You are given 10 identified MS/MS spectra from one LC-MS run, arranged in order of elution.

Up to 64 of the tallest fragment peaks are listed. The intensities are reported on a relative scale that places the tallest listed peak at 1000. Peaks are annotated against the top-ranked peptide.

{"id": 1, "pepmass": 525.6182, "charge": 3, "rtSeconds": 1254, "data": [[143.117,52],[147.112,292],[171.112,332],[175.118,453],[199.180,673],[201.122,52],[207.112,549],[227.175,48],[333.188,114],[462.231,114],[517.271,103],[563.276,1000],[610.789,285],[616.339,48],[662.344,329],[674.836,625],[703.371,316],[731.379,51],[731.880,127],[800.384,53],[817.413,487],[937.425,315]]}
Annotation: y1 175.118; y3 333.188; y4 462.231; y5 563.276; y6 662.344; y11 2+ 610.789; y12 2+ 674.836; y13 2+ 731.379; b2 227.175; a2 199.180; int VT 201.122
Likeliest peptide: LLKDEADKVTEGTR (0.99)
Mods: none | Elemental formula: C66H115N19O25 | Error: +1.0 ppm | Measured neutral mass: 1573.833 Da

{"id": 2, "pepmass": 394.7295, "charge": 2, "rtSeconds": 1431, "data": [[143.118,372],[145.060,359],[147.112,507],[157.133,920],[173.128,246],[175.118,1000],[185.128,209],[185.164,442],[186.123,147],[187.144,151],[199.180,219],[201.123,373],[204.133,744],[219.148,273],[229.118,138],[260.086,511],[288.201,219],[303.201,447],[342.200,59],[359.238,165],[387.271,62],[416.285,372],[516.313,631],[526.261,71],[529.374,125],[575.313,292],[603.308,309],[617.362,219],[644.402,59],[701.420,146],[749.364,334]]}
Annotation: y1 147.112; y2 204.133; y3 303.201; y4 416.285; y5 529.374; y6 644.402; y7 701.420; b2 145.060; b3 260.086; y2-H2O 186.123; int DIL 342.200
Likeliest peptide: SGDILVGK (0.99)
Mods: none | Elemental formula: C34H61N9O12 | Error: +0.6 ppm | Measured neutral mass: 787.444 Da

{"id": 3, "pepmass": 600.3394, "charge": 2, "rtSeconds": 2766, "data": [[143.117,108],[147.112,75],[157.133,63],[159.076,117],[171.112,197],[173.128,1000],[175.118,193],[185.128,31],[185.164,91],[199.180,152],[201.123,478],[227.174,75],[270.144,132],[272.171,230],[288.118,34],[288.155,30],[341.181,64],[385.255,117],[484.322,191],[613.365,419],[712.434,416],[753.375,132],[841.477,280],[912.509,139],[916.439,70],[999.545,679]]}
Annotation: y1 175.118; y2 272.171; y3 385.255; y4 484.322; y5 613.365; y6 712.434; y7 841.477; y8 912.509; y9 999.545; b2 201.123; b3 288.155; b3-H2O 270.144; b4-H2O 341.181; a2 173.128; int SA 159.076; int SAE 288.118
Likeliest peptide: SLSAEVEVLPR (0.99)
Mods: none | Elemental formula: C52H90N14O18 | Error: +7.1 ppm | Measured neutral mass: 1198.664 Da

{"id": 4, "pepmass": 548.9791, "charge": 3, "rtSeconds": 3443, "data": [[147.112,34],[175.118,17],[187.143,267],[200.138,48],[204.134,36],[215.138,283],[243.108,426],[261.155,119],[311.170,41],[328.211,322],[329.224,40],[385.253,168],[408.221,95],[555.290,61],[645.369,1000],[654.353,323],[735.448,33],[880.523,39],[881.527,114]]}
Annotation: y1 147.112; y2 204.134; y3 261.155; y4 408.221; y5 555.290; y6 654.353; y12 2+ 645.369; b3 243.108; int IT-CO 187.143; int IT 215.138
Likeliest peptide: AGNIPARPITVFFGGK (0.99)
Mods: none | Elemental formula: C77H121N21O19 | Error: +0.4 ppm | Measured neutral mass: 1643.915 Da

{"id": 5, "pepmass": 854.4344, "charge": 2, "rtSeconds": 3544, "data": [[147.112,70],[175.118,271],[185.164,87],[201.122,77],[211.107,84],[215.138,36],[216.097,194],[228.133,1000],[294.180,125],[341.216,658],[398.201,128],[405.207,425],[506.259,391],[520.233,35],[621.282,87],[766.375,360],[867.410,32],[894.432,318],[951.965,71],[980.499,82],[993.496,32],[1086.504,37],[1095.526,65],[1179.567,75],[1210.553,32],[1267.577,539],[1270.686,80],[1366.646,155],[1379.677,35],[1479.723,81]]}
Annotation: y1 147.112; y2 294.180; y4 506.259; y6 766.375; y8 894.432; y9 993.496; y11 1179.567; y13 1379.677; b2 216.097; b4-H2O 398.201; int AVG 228.133
Likeliest peptide: NTLSIDAVGAPYPDFK (0.99)
Mods: none | Elemental formula: C78H118N18O25 | Error: +1.6 ppm | Measured neutral mass: 1706.854 Da

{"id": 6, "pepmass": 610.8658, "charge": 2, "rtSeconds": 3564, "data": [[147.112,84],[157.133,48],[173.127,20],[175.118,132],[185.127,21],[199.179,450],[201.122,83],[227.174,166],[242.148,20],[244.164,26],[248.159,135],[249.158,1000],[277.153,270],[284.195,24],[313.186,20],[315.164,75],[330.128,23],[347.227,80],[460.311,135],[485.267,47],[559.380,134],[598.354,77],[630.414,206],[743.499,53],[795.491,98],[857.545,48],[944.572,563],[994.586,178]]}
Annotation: y1 147.112; y2 248.159; y3 347.227; y4 460.311; y5 559.380; y6 630.414; y7 743.499; y8 857.545; y9 944.572; b2 277.153; a2 249.158; int LA-CO 157.133; int LS-CO 173.127; int LA 185.127; int LS 201.122; int LAV 284.195; int LSN 315.164
Likeliest peptide: YLSNLAVLVTK (0.99)
Mods: none | Elemental formula: C57H97N13O16 | Error: -0.5 ppm | Measured neutral mass: 1219.717 Da

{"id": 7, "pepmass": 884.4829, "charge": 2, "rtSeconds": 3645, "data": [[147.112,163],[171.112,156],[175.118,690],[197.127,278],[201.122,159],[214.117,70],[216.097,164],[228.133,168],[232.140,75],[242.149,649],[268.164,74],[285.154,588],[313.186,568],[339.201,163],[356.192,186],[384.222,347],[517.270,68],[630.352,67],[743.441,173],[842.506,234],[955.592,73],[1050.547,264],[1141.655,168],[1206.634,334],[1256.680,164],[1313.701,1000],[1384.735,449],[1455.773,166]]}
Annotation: y1 175.118; y4 517.270; y5 630.352; y6 743.441; y7 842.506; y8 955.592; y10 1141.655; y11 1256.680; y12 1313.701; y13 1384.735; y14 1455.773; b3 242.149; b4 313.186; b5 384.222; int AV 171.112; int NV 214.117
Likeliest peptide: AAVAAAGDGEIVLLENVR (0.99)
Mods: none | Elemental formula: C76H130N22O26 | Error: -0.8 ppm | Measured neutral mass: 1766.951 Da

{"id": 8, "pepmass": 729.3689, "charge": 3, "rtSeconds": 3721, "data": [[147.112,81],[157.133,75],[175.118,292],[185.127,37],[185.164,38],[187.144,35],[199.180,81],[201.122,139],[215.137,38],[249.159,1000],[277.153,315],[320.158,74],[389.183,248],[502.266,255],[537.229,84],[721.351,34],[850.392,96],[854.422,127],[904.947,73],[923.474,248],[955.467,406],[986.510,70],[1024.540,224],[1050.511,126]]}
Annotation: y1 147.112; y5 537.229; y7 721.351; y8 850.392; y10 1050.511; y16 2+ 854.422; y17 2+ 904.947; y18 2+ 955.467; b2 277.153; y10-CH4SO 986.510; y18-CH4SO 2+ 923.474; a2 249.159; int AL-CO 157.133; int AL 185.127; int TV 201.122; int ALGM(+15.99) 389.183
Likeliest peptide: LYTTTEDALKTVEALGM(+15.99)GEK (0.90)
Mods: oxidation on M17 | Elemental formula: C94H156N22O35S | Error: +1.1 ppm | Measured neutral mass: 2185.085 Da

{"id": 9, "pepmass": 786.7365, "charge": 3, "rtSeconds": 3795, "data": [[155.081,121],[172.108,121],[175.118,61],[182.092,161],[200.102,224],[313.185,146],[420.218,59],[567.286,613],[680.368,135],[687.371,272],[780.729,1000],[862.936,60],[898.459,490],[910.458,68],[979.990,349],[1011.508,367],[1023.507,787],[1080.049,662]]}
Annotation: y1 175.118; y4 420.218; y5 567.286; y6 680.368; y8 910.458; y9 1011.508; y15 2+ 862.936; y16 2+ 898.459; y17 2+ 979.990; y18 2+ 1023.507; y19 2+ 1080.049; b2 200.102; b3 313.185; b2-H2O 182.092; a2 172.108; p-H2O 3+ 780.729
Likeliest peptide: QALSYAIDRDTITETIFSGTR (0.99)
Mods: none | Elemental formula: C102H164N28O36 | Error: +0.6 ppm | Measured neutral mass: 2357.188 Da

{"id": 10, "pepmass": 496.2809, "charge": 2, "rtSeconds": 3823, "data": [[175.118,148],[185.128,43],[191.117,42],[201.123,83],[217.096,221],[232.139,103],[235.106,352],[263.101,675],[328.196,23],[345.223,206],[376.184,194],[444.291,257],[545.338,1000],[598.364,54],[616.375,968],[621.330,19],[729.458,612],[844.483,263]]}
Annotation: y1 175.118; y2 232.139; y3 345.223; y5 545.338; y6 616.375; y7 729.458; y8 844.483; b2 263.101; b3 376.184; y3-NH3 328.196; y6-H2O 598.364; a2 235.106; int LA 185.128; int VT 201.123
Likeliest peptide: FDLAVTLGR (0.95); or FDLATVLGR (0.05)
Mods: none | Elemental formula: C45H74N12O13 | Error: -2.6 ppm | Measured neutral mass: 990.547 Da

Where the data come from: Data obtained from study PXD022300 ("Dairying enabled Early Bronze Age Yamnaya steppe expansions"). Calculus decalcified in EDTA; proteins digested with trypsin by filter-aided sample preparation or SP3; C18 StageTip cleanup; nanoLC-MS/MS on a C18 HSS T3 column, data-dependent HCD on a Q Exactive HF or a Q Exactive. Sample details: organism: Homo sapiens; material: dental calculus (ancient). Proteins were proteolysed with trypsin. Analysis was carried out on Q Exactive HF.